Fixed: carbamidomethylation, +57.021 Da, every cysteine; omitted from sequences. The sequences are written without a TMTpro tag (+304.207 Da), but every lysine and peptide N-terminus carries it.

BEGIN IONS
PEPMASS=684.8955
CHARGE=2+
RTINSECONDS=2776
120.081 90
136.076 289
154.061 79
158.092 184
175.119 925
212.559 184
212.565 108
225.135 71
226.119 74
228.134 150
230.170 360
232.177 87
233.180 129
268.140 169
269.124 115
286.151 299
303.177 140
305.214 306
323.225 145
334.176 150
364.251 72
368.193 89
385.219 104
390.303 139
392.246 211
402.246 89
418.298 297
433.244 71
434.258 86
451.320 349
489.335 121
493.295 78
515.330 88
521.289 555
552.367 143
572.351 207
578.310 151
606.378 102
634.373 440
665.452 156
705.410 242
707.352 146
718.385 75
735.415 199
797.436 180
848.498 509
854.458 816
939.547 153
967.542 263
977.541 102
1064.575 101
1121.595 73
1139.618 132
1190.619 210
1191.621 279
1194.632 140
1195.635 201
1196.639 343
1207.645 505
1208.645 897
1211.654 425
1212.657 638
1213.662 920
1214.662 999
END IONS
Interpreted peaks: 136.08 is imm Y | 158.09 is y1-NH3 | 175.12 is y1 | 286.15 is y2-NH3 | 303.18 is y2 | 305.21 is whole tag | 334.18 is int IYG | 364.25 is a1 | 385.22 is y3-NH3 | 392.25 is b1 | 402.25 is y3 | 433.24 is int YGLV | 493.30 is a2 | 515.33 is y4 | 521.29 is b2 | 572.35 is y5 | 606.38 is a3 | 634.37 is b3 | 718.39 is y6-NH3 | 735.42 is y6 | 797.44 is b4 | 848.50 is y7 | 854.46 is b5 | 939.55 is a6 | 967.54 is b6 | 977.54 is y8
Interpretation: SEIYGLVQR
Estimated confidence: 0.99
Modified residues: only the fixed ones | Formula: C55[13C]7H102N14[15N]2O18 | Matched intensity: 41% | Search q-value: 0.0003 | Source protein: Rho guanine nucleotide exchange factor 12 (Arhgef12, Q5BMA6) | Protein's organism: Rattus norvegicus

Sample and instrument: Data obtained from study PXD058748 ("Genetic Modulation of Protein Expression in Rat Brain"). The sample originates from Rattus norvegicus. The sample: material: whole brain. The digesting enzyme was trypsin. Fragmentation was carried out by HCD, with Orbitrap Fusion as the instrument.